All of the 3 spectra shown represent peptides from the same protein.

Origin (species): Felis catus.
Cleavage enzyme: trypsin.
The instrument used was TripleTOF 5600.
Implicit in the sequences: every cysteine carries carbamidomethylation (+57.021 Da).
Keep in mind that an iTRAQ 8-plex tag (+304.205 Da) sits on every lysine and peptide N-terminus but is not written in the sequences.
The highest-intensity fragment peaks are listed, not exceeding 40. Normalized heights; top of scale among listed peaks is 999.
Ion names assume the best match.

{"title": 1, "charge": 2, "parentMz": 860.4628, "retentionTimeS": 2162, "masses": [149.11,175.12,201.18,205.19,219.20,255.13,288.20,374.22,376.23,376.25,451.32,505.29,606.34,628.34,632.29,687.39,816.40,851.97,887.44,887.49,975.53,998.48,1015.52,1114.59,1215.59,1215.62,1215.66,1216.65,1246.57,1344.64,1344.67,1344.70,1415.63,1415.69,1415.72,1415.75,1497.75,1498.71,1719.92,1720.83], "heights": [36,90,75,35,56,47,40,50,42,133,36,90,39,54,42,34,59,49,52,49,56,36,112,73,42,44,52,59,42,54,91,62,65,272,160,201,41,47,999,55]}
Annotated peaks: 175.12 = y1, 374.22 = y3, 632.29 = y5, 887.44 = y8, 1015.52 = y9, 1114.59 = y10, 1215.62 = y11, 1344.67 = y12, 376.25 = b1, 505.29 = b2, 606.34 = b3, 975.53 = b7, 998.48 = y9-NH3, 687.39 = b4-H2O, 887.49 = b6-NH3
Hits:
#1 AETVQAALEEAQR - very high

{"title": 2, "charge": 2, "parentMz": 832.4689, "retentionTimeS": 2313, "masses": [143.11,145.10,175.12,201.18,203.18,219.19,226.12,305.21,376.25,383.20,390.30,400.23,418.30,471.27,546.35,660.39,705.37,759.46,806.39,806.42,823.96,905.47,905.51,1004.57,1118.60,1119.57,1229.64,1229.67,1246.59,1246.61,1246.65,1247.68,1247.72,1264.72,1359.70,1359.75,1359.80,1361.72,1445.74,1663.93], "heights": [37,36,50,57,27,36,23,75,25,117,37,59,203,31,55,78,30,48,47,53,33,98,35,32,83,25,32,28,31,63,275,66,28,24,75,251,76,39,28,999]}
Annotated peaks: 175.12 = y1, 400.23 = y3, 471.27 = y4, 705.37 = y6, 806.42 = y7, 905.47 = y8, 1004.57 = y9, 1118.60 = y10, 1246.65 = y11, 418.30 = b1, 546.35 = b2, 660.39 = b3, 759.46 = b4, 1264.72 = b9, 383.20 = y3-NH3, 1229.64 = y11-NH3, 1247.68 = b9-NH3, 390.30 = a1, 823.96 = precursor-NH3^2, 1663.93 = precursor, 226.12 = int PQ
Hits:
#1 IQNVVTSFAPQR - very high

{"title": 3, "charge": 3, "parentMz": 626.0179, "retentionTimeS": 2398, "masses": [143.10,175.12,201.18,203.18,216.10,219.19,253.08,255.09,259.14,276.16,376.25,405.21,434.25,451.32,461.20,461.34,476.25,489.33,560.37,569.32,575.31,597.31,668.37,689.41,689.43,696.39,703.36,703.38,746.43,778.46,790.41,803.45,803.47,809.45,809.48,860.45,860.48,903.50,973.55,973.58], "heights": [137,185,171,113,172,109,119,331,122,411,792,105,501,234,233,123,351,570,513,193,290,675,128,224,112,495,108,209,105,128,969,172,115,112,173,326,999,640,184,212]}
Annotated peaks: 175.12 = y1, 276.16 = y2, 405.21 = y3, 476.25 = y4, 575.31 = y5, 703.38 = y6, 790.41 = y7, 903.50 = y8, 376.25 = b1, 489.33 = b2, 560.37 = b3, 689.41 = b4, 746.43 = b5, 803.45 = b6, 860.48 = b7, 973.55 = b8, 259.14 = y2-NH3, 461.34 = a2, 216.10 = int SQ
Hits:
#1 ALAEGGGILSQVAETR - very high

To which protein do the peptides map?
Laminin subunit beta 2 (LAMB2, A0ABI8ASV9).